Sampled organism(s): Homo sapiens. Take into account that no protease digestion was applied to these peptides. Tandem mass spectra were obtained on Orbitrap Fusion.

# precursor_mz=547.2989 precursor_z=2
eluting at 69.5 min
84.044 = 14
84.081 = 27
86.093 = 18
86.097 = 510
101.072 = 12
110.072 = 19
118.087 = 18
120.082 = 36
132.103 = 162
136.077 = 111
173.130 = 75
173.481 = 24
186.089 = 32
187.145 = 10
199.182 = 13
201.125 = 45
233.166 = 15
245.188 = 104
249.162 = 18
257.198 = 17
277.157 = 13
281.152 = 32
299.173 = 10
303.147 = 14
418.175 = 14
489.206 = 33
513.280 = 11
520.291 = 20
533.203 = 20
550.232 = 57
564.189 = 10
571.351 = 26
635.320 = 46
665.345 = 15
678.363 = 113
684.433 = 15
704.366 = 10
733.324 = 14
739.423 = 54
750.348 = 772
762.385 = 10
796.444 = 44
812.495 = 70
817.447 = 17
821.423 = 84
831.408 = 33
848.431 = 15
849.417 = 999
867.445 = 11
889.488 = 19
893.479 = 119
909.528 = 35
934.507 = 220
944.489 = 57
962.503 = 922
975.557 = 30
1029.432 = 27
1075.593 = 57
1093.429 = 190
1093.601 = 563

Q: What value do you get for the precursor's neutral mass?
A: Applying (m/z − 1.00728) × 2 yields 1092.583 Da.

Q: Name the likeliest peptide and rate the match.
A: {"SLYRDDVLI": "99%"}

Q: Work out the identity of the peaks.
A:
849.417	b7+
962.503	b8+
750.348	b6+
1093.601	p+
86.097	imm. L/I
934.507	a8+
132.103	y1+
893.479	y7+
136.077	imm. Y
245.188	y2+
821.423	a7+
173.130	a2+
944.489	b8-H2O+
550.232	internal YRDD
635.320	b5+
201.125	b2+
831.408	b7-H2O+
520.291	b4+
249.162	internal LY-CO
733.324	b6-NH3+
277.157	internal LY
Apparently also in the isolation window: KTVLELQYV (2+), giving y1+ 118.087, y2+ 281.152, b5+ 571.351, b6+ 684.433, b7+ 812.495, b8+ 975.557